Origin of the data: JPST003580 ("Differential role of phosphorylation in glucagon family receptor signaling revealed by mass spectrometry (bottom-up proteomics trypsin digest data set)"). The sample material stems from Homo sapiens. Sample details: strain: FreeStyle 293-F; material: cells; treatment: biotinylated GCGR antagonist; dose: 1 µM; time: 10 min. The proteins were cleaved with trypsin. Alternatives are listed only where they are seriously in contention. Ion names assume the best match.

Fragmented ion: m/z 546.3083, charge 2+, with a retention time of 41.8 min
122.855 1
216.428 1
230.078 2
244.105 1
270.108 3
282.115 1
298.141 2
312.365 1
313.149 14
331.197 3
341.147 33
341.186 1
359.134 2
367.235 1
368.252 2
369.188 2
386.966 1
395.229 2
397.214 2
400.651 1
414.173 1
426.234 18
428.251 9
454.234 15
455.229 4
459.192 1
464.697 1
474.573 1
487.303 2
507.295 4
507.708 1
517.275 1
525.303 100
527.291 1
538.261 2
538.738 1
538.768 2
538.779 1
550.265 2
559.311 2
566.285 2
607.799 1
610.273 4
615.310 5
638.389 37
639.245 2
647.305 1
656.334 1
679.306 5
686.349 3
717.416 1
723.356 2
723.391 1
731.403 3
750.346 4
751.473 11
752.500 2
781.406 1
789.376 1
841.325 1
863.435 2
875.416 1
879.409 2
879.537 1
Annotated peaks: y3 +SPK (331.197), y4 +P (428.251), y5 +P (525.303), y6 +L (638.389), y7 +I (751.473), y9 +GA (879.537), b3 +(pyro)-QTG (270.108), b4 +A (341.147), b5 +I (454.234), y5-18 (507.295), y7-18^2+ (367.235), a4 (313.149), a5 (426.234), int. LPPS (395.229)
Proposed sequence: (pyro)-QTGAILPPSPK
ID confidence: secure
Modifications: cyclisation to pyroglutamate on the N-terminus
Molecular formula: C50H82N12O15
Error: -0.2 ppm
Share of listed intensity explained: 74%
Bond coverage: 7 of 10
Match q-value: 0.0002
From protein: Lipoamide acyltransferase component of branched-chain alpha-keto acid dehydrogenase complex, mitochondrial (DBT, P11182)
Residues: 212-222
Species: Homo sapiens